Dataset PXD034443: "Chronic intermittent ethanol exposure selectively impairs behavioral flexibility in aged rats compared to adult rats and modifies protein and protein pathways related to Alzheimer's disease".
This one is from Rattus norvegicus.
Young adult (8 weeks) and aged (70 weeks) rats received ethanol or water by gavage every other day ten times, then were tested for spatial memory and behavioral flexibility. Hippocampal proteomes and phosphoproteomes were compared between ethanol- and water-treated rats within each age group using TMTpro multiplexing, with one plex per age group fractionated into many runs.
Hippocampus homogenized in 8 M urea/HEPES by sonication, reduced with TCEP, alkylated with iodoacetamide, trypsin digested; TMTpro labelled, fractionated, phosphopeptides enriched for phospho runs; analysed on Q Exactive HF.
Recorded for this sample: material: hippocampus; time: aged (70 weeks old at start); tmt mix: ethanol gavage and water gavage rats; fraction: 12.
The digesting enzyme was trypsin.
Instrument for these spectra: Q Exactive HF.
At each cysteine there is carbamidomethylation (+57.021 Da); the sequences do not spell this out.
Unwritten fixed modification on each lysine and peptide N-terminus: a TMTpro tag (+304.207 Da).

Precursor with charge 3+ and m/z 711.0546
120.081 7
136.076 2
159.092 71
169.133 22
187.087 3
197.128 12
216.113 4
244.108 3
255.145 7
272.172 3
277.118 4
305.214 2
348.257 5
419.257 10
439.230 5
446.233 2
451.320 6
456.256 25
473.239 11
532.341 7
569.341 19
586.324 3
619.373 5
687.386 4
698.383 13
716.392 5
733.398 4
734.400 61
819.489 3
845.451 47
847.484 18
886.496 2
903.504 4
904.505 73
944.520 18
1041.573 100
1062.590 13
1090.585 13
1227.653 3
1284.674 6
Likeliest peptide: NLSDIGWPVFEIPSPR
Assignment confidence: very strong
Chemical formula: C93[13C]7H152N22[15N]2O27
Theoretical neutral mass: 2130.1434 Da
Bond coverage: 13 of 15
Taxon: Rattus norvegicus
Observed mass: 2130.142 Da
Stretches of unproven order: P13-S14, P15-R16
Fragment ions: y9+ 1041.573 | b6+ 904.505 | W immonium 159.092 | b4+ 734.400 | y7+ 845.451 | y4+ 456.256 | int PV-CO 169.133 | y5+ 569.341 | y8+ 944.520 | b5+ 847.484 | b7+ 1090.585 | y6+ 698.383 | a7+ 1062.590 | int PV 197.128 | int PVFE 473.239 | b1+ 419.257 | b2+ 532.341 | y2-NH3+ 255.145 | F immonium 120.081 | y11+ 1284.674 | b3+ 619.373 | y4-NH3+ 439.230 | b4-H2O+ 716.392 | int FE 277.118 | int GW-CO 216.113 | int GW 244.108 | int PVFEI 586.324 | a5+ 819.489 | y2+ 272.172 | y10+ 1227.653 | whole tag 305.214 | b6-H2O+ 886.496